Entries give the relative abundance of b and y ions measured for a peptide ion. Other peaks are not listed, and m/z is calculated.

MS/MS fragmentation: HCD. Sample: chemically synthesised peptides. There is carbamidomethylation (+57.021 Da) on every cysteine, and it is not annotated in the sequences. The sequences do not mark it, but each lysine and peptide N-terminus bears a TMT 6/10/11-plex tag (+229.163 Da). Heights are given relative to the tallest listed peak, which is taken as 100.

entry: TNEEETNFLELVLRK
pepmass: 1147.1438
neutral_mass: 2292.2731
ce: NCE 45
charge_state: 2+
msms:
  - {MZ: 331.218, rel_int: 57, label: "b1"}
  - {MZ: 376.276, rel_int: 100, label: "y1"}
  - {MZ: 445.261, rel_int: 48, label: "b2"}
  - {MZ: 532.377, rel_int: 11, label: "y2"}
  - {MZ: 574.303, rel_int: 61, label: "b3"}
  - {MZ: 645.461, rel_int: 11, label: "y3"}
  - {MZ: 703.346, rel_int: 67, label: "b4"}
  - {MZ: 744.529, rel_int: 10, label: "y4"}
  - {MZ: 832.389, rel_int: 49, label: "b5"}
  - {MZ: 857.613, rel_int: 34, label: "y5"}
  - {MZ: 933.436, rel_int: 23, label: "b6"}
  - {MZ: 986.656, rel_int: 6, label: "y6"}
  - {MZ: 1047.479, rel_int: 52, label: "b7"}
  - {MZ: 1099.740, rel_int: 6, label: "y7"}
  - {MZ: 1194.548, rel_int: 13, label: "b8"}
  - {MZ: 1246.808, rel_int: 9, label: "y8"}
  - {MZ: 1360.851, rel_int: 12, label: "y9"}
  - {MZ: 1436.674, rel_int: 9, label: "b10"}

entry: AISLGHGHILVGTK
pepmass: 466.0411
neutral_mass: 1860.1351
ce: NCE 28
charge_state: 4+
msms:
  - {MZ: 239.165, rel_int: 3, label: "y2++"}
  - {MZ: 334.861, rel_int: 3, label: "b8+++"}
  - {MZ: 372.556, rel_int: 9, label: "b9+++"}
  - {MZ: 376.276, rel_int: 21, label: "y1"}
  - {MZ: 404.748, rel_int: 1, label: "b6++"}
  - {MZ: 410.250, rel_int: 12, label: "b10+++"}
  - {MZ: 433.258, rel_int: 2, label: "b7++"}
  - {MZ: 443.273, rel_int: 3, label: "b11+++"}
  - {MZ: 462.280, rel_int: 3, label: "b12+++"}
  - {MZ: 477.323, rel_int: 15, label: "y2"}
  - {MZ: 501.323, rel_int: 3, label: "b3"}
  - {MZ: 501.788, rel_int: 100, label: "b8++"}
  - {MZ: 534.345, rel_int: 68, label: "y3"}
  - {MZ: 558.330, rel_int: 88, label: "b9++"}
  - {MZ: 595.864, rel_int: 1, label: "y9++"}
  - {MZ: 614.872, rel_int: 44, label: "b10++"}
  - {MZ: 624.375, rel_int: 2, label: "y10++"}
  - {MZ: 633.413, rel_int: 30, label: "y4"}
  - {MZ: 664.406, rel_int: 5, label: "b11++"}
  - {MZ: 671.429, rel_int: 3, label: "b5"}
  - {MZ: 692.917, rel_int: 4, label: "b12++"}
  - {MZ: 746.497, rel_int: 1, label: "y5"}
  - {MZ: 808.488, rel_int: 2, label: "b6"}
  - {MZ: 865.509, rel_int: 4, label: "b7"}

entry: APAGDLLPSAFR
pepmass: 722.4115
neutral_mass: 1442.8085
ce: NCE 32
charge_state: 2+
msms:
  - {MZ: 175.119, rel_int: 17, label: "y1"}
  - {MZ: 301.207, rel_int: 100, label: "b1"}
  - {MZ: 322.187, rel_int: 2, label: "y2"}
  - {MZ: 393.224, rel_int: 1, label: "y3"}
  - {MZ: 398.260, rel_int: 2, label: "b2"}
  - {MZ: 469.297, rel_int: 5, label: "b3"}
  - {MZ: 526.319, rel_int: 2, label: "b4"}
  - {MZ: 572.311, rel_int: 10, label: "y11++"}
  - {MZ: 577.309, rel_int: 18, label: "y5"}
  - {MZ: 641.346, rel_int: 43, label: "b5"}
  - {MZ: 690.393, rel_int: 6, label: "y6"}
  - {MZ: 754.430, rel_int: 18, label: "b6"}
  - {MZ: 803.477, rel_int: 50, label: "y7"}
  - {MZ: 867.514, rel_int: 33, label: "b7"}
  - {MZ: 918.504, rel_int: 3, label: "y8"}
  - {MZ: 975.526, rel_int: 7, label: "y9"}
  - {MZ: 1046.563, rel_int: 6, label: "y10"}
  - {MZ: 1051.599, rel_int: 2, label: "b9"}
  - {MZ: 1122.636, rel_int: 4, label: "b10"}
  - {MZ: 1143.616, rel_int: 99, label: "y11"}
  - {MZ: 1269.704, rel_int: 5, label: "b11"}